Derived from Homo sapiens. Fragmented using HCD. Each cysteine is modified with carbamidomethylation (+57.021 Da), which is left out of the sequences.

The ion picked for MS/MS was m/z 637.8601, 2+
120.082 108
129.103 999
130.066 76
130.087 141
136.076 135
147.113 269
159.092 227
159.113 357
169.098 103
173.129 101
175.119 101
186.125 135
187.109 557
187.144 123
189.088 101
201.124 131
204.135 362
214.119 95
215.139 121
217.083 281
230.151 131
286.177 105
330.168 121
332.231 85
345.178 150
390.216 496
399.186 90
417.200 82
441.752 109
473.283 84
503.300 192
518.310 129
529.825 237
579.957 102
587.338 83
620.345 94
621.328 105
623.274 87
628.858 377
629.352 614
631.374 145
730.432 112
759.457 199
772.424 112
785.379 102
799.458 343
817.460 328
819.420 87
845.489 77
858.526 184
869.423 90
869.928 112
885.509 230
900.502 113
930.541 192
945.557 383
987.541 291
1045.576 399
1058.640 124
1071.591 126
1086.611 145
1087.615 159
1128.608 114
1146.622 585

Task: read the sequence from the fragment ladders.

The neutral mass calculated from the precursor m/z 637.8601 and charge 2+ is 1273.706 Da.

For the y series, read from the C-terminus and start from water plus a proton (19.018):
y1 147.113: +128.095 = K
y2 204.135: +57.022 = G
y3 390.216: +186.081 = W
y4 503.300: +113.084 = L/I
y6 730.432: +227.132 = possibly A + R, or L/I + N, or Q + V
y7 817.460: +87.028 = S
y8 930.541: +113.081 = L/I
y9 1045.576: +115.035 = D
y10 1146.622: +101.046 = T
Step from the last y ion to MH+: 128.09 = K

b ladder from the N-terminus, baseline proton = 1.007:
b2 230.151: +229.144 = possibly K + T
b3 345.178: +115.027 = D
b(n) 772.424: +427.246 = an unassigned stretch
b(n) 885.509: +113.085 = L/I
b(n) 1071.591: +186.082 = W
b(n) 1128.608: +57.017 = G
Gap between the last b ion and the whole peptide (MH+, less water): 128.09 = K

From these steps alone: KTDLS<gap 227.132>LWGK. Each L may be isoleucine.

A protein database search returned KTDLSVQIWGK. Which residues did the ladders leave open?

VQ weighs 227.127, for the gap of 227.132.
Peptide mass: 1273.703 Da (calculated).

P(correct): 99%
Peak assignments:
129.103	y1-H2O
130.087	y1-NH3
147.113	y1
159.092	imm. W
173.129	internal-LS-CO
186.125	y2-H2O
187.109	y2-NH3
189.088	internal-TD-CO
201.124	internal-LS
204.135	y2
217.083	internal-TD
230.151	b2
330.168	internal-TDL
345.178	b3
390.216	y3
417.200	internal-TDLS
503.300	y4
628.858	p-H2O²⁺
629.352	p-NH3²⁺
730.432	y6
772.424	b7
817.460	y7
885.509	b8
930.541	y8
1045.576	y9
1071.591	b9
1128.608	b10
1146.622	y10